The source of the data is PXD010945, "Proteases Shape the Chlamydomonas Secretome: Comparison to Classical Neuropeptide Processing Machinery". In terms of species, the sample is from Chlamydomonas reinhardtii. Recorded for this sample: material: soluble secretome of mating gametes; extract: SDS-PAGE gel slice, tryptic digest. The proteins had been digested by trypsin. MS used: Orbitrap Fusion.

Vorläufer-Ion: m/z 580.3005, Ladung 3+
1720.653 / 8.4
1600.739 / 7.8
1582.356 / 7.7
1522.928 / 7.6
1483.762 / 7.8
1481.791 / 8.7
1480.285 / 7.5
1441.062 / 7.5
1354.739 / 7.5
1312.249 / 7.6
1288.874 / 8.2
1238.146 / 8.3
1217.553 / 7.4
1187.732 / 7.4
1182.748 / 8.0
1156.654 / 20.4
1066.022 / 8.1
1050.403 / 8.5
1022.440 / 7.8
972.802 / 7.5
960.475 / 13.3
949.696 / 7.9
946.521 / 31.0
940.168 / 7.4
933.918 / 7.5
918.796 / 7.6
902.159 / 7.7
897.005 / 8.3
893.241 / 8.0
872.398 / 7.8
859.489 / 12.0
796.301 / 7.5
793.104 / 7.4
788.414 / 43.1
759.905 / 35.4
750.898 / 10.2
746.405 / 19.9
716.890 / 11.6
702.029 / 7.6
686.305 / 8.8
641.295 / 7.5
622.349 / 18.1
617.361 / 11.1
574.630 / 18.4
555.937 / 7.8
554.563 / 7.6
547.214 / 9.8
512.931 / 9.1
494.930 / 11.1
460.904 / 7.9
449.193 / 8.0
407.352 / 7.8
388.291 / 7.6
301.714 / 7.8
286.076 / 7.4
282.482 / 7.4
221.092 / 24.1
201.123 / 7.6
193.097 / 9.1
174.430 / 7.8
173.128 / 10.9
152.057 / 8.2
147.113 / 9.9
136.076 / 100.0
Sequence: YGSTSSPLSLENDIKK
Probability: 99%
Alternatives: n/a
Modifications: none
Formula: C75H123N19O28
Monoisotopic mass: 1737.8785 Da
Matched intensity: 50%
Bond coverage: 10 of 15
Fragment annotation: {"136.08": "Imm-Y", "788.41": "y15++", "759.91": "y14++", "946.52": "y8", "221.09": "b2", "1156.65": "y10", "746.41": "y6", "574.63": "parent-NH3+++", "622.35": "y11++", "859.49": "y7", "617.36": "y5", "173.13": "int(LS-CO)", "750.90": "y14-H2O++", "147.11": "y1", "193.10": "a2", "388.29": "y3", "201.12": "int(LS)"}